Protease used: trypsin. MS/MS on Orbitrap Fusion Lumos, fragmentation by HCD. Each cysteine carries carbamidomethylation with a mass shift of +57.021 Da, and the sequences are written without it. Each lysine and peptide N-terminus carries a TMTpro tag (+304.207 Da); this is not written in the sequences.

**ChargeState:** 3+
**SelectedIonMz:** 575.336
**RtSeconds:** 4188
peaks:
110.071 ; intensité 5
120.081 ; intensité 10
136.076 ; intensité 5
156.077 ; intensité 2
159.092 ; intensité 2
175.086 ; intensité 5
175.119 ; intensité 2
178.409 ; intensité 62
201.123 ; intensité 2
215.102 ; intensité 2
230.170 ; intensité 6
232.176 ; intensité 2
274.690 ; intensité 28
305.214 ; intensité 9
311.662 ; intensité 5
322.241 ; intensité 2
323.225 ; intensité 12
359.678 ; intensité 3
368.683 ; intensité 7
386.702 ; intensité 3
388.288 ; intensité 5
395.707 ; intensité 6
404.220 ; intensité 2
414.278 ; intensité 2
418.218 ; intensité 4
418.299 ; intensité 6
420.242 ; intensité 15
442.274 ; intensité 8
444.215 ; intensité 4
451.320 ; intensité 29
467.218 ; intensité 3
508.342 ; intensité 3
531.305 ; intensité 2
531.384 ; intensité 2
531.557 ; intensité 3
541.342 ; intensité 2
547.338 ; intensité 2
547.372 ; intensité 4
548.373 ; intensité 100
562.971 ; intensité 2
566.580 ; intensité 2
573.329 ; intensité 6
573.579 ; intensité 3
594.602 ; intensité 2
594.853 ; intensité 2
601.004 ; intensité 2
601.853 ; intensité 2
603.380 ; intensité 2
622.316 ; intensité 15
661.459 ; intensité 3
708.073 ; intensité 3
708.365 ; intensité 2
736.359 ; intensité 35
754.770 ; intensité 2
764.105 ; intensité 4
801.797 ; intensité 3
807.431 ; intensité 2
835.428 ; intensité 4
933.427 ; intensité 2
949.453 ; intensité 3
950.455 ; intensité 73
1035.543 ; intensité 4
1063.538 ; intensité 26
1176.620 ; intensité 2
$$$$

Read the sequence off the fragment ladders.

The 3+ precursor ion, m/z 575.336, has neutral mass 1722.986 Da.

For the y series, read from the C-terminus and start from water plus a proton (19.018):
y1 451.320: +432.302 = K(+304.21)
y2 548.373: +97.053 = P
y3 661.459: +113.086 = L/I
Subtracting the last y ion from MH+: 1062.53 = unidentified residues

Series: b; read from: N-terminus; start: a proton (1.007):
b1 420.242: +419.235 = D with the terminal +304.21
b ion 622.316: +202.074 = possibly A + M, or D + S
b ion 736.359: +114.043 = N
b ion 835.428: +99.069 = V
b ion 950.455: +115.027 = D
b ion 1063.538: +113.083 = L/I
b ion 1176.620: +113.082 = L/I
Taking water and the last b ion from MH+ leaves 529.36 = possibly K(+304.21) + P

That gives D[202.074]NVDLLPK; these steps do not settle the rest. Each L may be isoleucine.

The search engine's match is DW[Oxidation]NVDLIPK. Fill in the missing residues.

Gap 202.074 -> W[Oxidation] (202.074)
The whole peptide comes to 1722.980 Da, against 1722.986 measured.

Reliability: 0.90
Identified fragments:
y1: 451.320
y2: 548.373
y2 2+: 274.690
y3: 661.459
b1: 420.242
b2: 622.316
b3: 736.359
b4: 835.428
b5: 950.455
b6: 1063.538
b7: 1176.620
b5-NH3: 933.427
a3: 708.365
a4: 807.431
a6: 1035.543
VD internal: 215.102
immonium W: 159.092
whole tag: 305.214